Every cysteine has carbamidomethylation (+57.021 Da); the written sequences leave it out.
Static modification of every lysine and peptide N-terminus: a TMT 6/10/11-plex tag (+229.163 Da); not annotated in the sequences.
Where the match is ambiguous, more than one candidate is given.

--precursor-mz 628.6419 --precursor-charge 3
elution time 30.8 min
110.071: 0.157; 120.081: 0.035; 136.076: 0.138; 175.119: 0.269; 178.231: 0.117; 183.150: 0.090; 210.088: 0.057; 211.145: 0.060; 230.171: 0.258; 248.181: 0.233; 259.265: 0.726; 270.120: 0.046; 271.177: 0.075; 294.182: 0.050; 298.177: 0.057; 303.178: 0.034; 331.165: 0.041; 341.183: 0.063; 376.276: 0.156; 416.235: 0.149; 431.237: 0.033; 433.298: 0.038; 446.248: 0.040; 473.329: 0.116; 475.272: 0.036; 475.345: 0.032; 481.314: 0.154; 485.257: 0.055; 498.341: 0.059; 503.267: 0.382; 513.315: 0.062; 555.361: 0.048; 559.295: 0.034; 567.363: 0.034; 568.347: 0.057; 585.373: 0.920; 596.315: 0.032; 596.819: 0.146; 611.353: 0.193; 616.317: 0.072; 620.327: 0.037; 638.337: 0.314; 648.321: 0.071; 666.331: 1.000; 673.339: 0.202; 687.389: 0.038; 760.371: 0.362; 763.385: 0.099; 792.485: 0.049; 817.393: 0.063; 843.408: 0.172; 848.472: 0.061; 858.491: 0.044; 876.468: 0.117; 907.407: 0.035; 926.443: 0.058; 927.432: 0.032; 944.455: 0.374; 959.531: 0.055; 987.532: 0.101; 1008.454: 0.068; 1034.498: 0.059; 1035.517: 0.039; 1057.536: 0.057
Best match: ADSYPITM[+15.9949]SGGQQQR, probability 0.99
Modifications: oxidation on M8 | Mass error: -0.4 ppm | Intensity explained: 50% | Bonds covered: 13 of 14 | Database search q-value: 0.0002 | Protein: Probable amino-acid import ATP-binding protein YxeO (yxeO, P54954) | Protein positions: 133-147 | Species: Bacillus subtilis | Neutral mass: 1882.904 Da | Residues the ladder does not order: A1-D2
Peak labels: y1 at 175.119; y2 at 303.178; y3 at 431.237; y4 at 559.295; y5 at 616.317; y6 at 673.339; y7 at 760.371; y8 at 907.407; y9 at 1008.454; b2 at 416.235; b3 at 503.267; b4 at 666.331; b5 at 763.385; b6 at 876.468; y8-CH4SO at 843.408; y9-CH4SO at 944.455; y10-CH4SO at 1057.536; b3-H2O at 485.257; b4-H2O at 648.321; a3 at 475.272; a4 at 638.337; a6 at 848.472; immonium Y at 136.076; tag ion at 230.171

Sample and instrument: Material from Bacillus subtilis PY79 was analysed. Recorded for this sample: strain: PY79; material: mature spores; extract: high pH reversed-phase peptide fraction; fraction: 2. The protease here was trypsin. MS used: Orbitrap Fusion.